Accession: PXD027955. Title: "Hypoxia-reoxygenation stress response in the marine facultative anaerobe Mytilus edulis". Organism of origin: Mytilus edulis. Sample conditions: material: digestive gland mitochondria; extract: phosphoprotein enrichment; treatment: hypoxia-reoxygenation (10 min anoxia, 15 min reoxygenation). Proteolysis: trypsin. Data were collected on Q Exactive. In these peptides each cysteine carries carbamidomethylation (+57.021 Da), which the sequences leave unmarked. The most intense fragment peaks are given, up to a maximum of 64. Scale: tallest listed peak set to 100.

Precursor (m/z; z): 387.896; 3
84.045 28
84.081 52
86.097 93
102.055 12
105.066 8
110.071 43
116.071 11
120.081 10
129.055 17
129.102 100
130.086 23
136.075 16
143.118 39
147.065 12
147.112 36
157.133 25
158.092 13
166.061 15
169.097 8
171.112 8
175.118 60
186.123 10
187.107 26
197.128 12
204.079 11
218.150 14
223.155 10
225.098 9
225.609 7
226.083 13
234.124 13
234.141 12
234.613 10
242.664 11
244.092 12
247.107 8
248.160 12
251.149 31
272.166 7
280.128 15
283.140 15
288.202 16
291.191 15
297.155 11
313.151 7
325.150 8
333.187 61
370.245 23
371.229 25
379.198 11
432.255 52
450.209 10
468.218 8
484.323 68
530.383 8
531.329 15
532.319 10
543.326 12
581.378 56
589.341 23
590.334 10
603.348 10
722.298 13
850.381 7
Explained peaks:
* 175.118 = y1 +R
* 288.202 = y2 +I
* 484.323 = y4 +PV
* 242.664 = y4 2+
* 581.378 = y5 +P
* 291.191 = y5 2+
* 251.149 = b2 +LH
* 158.092 = y1-NH3
* 370.245 = y3-NH3
* 379.198 = b7-H2O 2+
* 223.155 = a2
* 468.218 = int. HSKD
* 84.081 = imm K-NH3
* 86.097 = imm L/I
* 110.071 = imm H
Ranking:
  LHSKDPPVIR (0.99)
Modified residues: none
Formula: C52H88N16O14
Calculated mass: 1160.6666 Da
Matched intensity: 37%
Bonds covered: 5 of 9
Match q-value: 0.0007
Order taken from the database: L1-H2, S3-D5, P7-V8